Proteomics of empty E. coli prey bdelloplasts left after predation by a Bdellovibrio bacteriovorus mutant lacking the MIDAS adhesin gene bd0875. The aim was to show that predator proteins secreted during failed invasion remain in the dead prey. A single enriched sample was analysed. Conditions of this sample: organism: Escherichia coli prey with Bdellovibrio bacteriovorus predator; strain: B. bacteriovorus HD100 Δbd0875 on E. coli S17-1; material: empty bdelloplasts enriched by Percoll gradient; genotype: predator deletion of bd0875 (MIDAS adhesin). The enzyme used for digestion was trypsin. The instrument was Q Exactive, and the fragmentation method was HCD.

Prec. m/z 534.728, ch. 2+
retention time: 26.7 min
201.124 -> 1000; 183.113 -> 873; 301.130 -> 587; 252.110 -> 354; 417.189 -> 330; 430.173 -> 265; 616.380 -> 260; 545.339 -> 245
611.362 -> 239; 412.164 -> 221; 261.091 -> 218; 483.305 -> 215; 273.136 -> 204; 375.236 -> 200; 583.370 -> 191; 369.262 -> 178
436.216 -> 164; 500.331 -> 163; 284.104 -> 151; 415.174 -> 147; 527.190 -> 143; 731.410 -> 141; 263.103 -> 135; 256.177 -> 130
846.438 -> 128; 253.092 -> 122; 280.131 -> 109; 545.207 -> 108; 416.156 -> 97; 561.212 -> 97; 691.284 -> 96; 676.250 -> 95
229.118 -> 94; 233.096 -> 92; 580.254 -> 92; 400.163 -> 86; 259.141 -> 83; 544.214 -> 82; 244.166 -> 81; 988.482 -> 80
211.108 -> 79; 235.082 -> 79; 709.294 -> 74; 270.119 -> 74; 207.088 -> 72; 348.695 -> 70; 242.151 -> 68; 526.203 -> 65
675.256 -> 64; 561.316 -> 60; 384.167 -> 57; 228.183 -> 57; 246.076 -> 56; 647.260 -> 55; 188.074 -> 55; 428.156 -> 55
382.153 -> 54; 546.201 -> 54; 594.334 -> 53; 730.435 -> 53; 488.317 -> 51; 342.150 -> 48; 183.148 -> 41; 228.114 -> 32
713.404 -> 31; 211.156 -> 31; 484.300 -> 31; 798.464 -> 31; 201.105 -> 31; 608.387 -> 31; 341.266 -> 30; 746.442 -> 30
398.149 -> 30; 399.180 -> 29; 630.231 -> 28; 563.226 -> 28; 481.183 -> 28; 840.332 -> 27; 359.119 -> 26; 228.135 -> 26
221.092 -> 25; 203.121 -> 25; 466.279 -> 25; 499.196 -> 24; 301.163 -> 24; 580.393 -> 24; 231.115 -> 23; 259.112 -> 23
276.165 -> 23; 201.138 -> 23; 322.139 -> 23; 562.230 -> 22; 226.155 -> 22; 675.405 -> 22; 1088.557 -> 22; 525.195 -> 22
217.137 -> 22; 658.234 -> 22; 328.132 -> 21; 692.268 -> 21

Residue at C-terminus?
F, that is, phenylalanine.

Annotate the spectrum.
280.131 = y_2 +NF, 417.189 = y_3 +H, 580.254 = y_4 +Y, 709.294 = y_5 +E, 840.332 = y_6 +M, 229.118 = b_2 +EV, 263.103 = y_2-NH3, 399.180 = y_3-H2O, 400.163 = y_3-NH3, 563.226 = y_4-NH3, 691.284 = y_5-H2O, 692.268 = y_5-NH3, 412.164 = y_6-NH3++, 211.108 = b_2-H2O, 342.150 = b_3-H2O, 201.124 = a_2, 415.174 = YHN internal, 430.173 = EYH internal, 544.214 = EYHN internal, 561.212 = MEYH internal

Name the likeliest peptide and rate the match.
EVMEYHNF
Certainty: 0.99

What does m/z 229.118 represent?
m/z 229.118 = b_2; the first 2 residues (EV), charge 1+.